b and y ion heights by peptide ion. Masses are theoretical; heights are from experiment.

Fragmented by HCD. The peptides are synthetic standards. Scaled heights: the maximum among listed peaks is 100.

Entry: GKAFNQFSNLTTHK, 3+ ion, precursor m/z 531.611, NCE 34
{147.113, 49%} = y1
{186.124, 54%} = b2
{257.161, 14%} = b3
{259.640, 10%} = b5++
{284.172, 53%} = y2
{300.179, 9%} = y5++
{323.669, 13%} = b6++
{357.201, 6%} = y6++
{385.219, 41%} = y3
{397.203, 8%} = b7++
{400.717, 14%} = y7++
{404.229, 19%} = b4
{474.251, 11%} = y8++
{486.267, 81%} = y4
{518.272, 27%} = b5
{595.302, 22%} = y10++
{599.351, 42%} = y5
{646.331, 66%} = b6
{655.330, 8%} = b12++
{668.836, 14%} = y11++
{704.354, 23%} = y12++
{713.394, 57%} = y6
{793.399, 19%} = b7
{800.426, 100%} = y7
{880.431, 11%} = b8
{947.495, 31%} = y8
{994.474, 17%} = b9

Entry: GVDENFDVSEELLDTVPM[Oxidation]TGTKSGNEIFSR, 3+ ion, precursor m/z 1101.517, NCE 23
{157.097, 5%} = b2
{175.119, 2%} = y1
{262.151, 2%} = y2
{272.124, 11%} = b3
{401.167, 10%} = b4
{409.219, 3%} = y3
{515.210, 11%} = b5
{519.272, 1%} = y9++
{522.303, 1%} = y4
{569.796, 1%} = y10++
{598.307, 3%} = y11++
{648.831, 5%} = y12++
{662.278, 15%} = b6
{722.348, 1%} = y13++
{770.875, 100%} = y14++
{777.305, 10%} = b7
{820.409, 8%} = y15++
{822.410, 2%} = y7
{870.933, 10%} = y16++
{876.373, 20%} = b8
{909.442, 4%} = y8
{928.446, 23%} = y17++
{963.405, 3%} = b9
{984.988, 14%} = y18++
{1041.530, 13%} = y19++
{1106.052, 10%} = y20++
{1138.585, 1%} = y10
{1170.573, 9%} = y21++
{1214.089, 45%} = y22++
{1221.491, 3%} = b11
{1263.623, 10%} = y23++
{1321.137, 18%} = y24++
{1334.575, 2%} = b12
{1394.671, 10%} = y25++
{1443.690, 2%} = y13
{1447.659, 2%} = b13
{1447.666, 2%} = b27++
{1451.692, 4%} = y26++
{1540.742, 5%} = y14
{1762.802, 2%} = b16

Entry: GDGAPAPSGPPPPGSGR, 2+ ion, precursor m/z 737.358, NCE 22
{175.119, 1%} = y1
{230.077, 3%} = b3
{232.140, 2%} = y2
{301.114, 11%} = b4
{319.172, 1%} = y3
{376.194, 1%} = y4
{398.167, 2%} = b5
{469.204, 30%} = b6
{473.247, 3%} = y5
{503.259, 18%} = y11++
{538.778, 1%} = y12++
{566.257, 1%} = b7
{570.299, 4%} = y6
{587.304, 100%} = y13++
{622.823, 4%} = y14++
{651.333, 7%} = y15++
{653.289, 4%} = b8
{667.352, 5%} = y7
{710.310, 8%} = b9
{764.405, 14%} = y8
{807.363, 2%} = b10
{821.426, 7%} = y9
{904.416, 2%} = b11
{908.458, 2%} = y10
{1001.469, 2%} = b12
{1005.511, 41%} = y11
{1076.548, 3%} = y12
{1098.521, 1%} = b13
{1155.543, 1%} = b14
{1173.601, 14%} = y13
{1242.575, 1%} = b15
{1299.596, 1%} = b16

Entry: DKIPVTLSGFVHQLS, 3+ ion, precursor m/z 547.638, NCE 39
{106.050, 85%} = y1
{110.071, 95%} = imm. H
{219.134, 12%} = y2
{244.129, 74%} = b2
{327.695, 11%} = b6++
{357.213, 100%} = b3
{454.266, 32%} = b4
{484.251, 59%} = y4
{553.334, 39%} = b5
{583.320, 9%} = y5
{654.382, 64%} = b6
{787.410, 43%} = y7
{874.442, 32%} = y8

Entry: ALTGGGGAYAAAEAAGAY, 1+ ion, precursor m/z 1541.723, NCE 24
{452.214, 3%} = y5
{581.257, 3%} = y6
{585.299, 13%} = b8
{652.294, 4%} = y7
{723.331, 10%} = y8
{748.362, 23%} = b9
{794.368, 19%} = y9
{819.400, 51%} = b10
{890.437, 69%} = b11
{957.431, 14%} = y10
{961.474, 64%} = b12
{1028.468, 3%} = y11
{1085.490, 3%} = y12
{1090.516, 85%} = b13
{1142.511, 5%} = y13
{1161.553, 93%} = b14
{1232.591, 100%} = b15
{1256.554, 12%} = y15
{1289.612, 46%} = b16
{1357.602, 13%} = y16
{1360.649, 99%} = b17

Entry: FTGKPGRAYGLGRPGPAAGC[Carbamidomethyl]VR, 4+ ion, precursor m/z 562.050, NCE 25
{175.119, 2%} = y1
{249.123, 14%} = b2
{434.240, 3%} = b4
{454.586, 1%} = b13+++
{491.239, 1%} = y4
{520.775, 3%} = y10++
{549.285, 3%} = y11++
{553.295, 14%} = y16+++
{572.302, 2%} = y17+++
{604.653, 100%} = y18+++
{604.660, 100%} = b19+++
{605.827, 1%} = y12++
{634.338, 3%} = y13++
{647.351, 5%} = y19+++
{658.004, 2%} = b20+++
{666.359, 81%} = y20+++
{700.041, 17%} = y21+++
{751.388, 2%} = y15++

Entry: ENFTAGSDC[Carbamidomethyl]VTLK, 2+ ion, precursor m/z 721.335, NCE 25
{147.113, 7%} = y1
{244.093, 34%} = b2
{260.197, 5%} = y2
{361.245, 13%} = y3
{391.161, 16%} = b3
{460.313, 3%} = y4
{475.734, 2%} = y9++
{492.209, 7%} = b4
{526.258, 3%} = y10++
{563.246, 6%} = b5
{599.792, 9%} = y11++
{620.267, 1%} = b6
{620.344, 7%} = y5
{656.814, 1%} = y12++
{707.299, 1%} = b7
{735.371, 10%} = y6
{822.326, 1%} = b8
{822.403, 14%} = y7
{879.424, 100%} = y8
{950.461, 67%} = y9
{982.357, 1%} = b9
{1051.509, 50%} = y10
{1081.426, 1%} = b10
{1182.473, 1%} = b11
{1198.577, 17%} = y11
{1295.557, 1%} = b12

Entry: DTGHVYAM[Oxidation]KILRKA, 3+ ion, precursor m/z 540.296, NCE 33
{217.082, 22%} = b2
{218.150, 10%} = y2
{244.171, 1%} = y4++
{274.103, 1%} = b3
{300.713, 19%} = y5++
{337.151, 2%} = b6++
{364.761, 18%} = y6++
{372.669, 7%} = b7++
{374.251, 17%} = y3
{411.162, 41%} = b4
{438.278, 15%} = y7++
{446.187, 2%} = b8++
{473.797, 15%} = y8++
{487.335, 100%} = y4
{510.231, 31%} = b5
{510.234, 31%} = b9++
{555.329, 27%} = y9++
{566.776, 6%} = b10++
{600.419, 79%} = y5
{604.863, 31%} = y10++
{623.318, 1%} = b11++
{673.294, 10%} = b6
{673.392, 9%} = y11++
{701.369, 1%} = b12++
{701.903, 28%} = y12++
{728.514, 26%} = y6
{744.331, 21%} = b7
{752.427, 1%} = y13++
{875.549, 3%} = y7
{891.367, 8%} = b8
{946.587, 3%} = y8
{1019.461, 2%} = b9
{1109.650, 3%} = y9
{1208.718, 1%} = y10

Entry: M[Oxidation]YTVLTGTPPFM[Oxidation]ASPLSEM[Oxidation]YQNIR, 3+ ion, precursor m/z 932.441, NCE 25
{175.119, 21%} = y1
{288.203, 7%} = y2
{311.106, 9%} = b2
{402.246, 21%} = y3
{412.154, 7%} = b3
{530.305, 7%} = y4
{624.306, 13%} = b5
{633.811, 79%} = y10++
{677.327, 11%} = y11++
{725.354, 12%} = b6
{883.423, 32%} = b8
{956.950, 100%} = y16++
{1056.478, 28%} = y8
{1266.615, 75%} = y10
{1353.647, 11%} = y11
{1424.684, 9%} = y12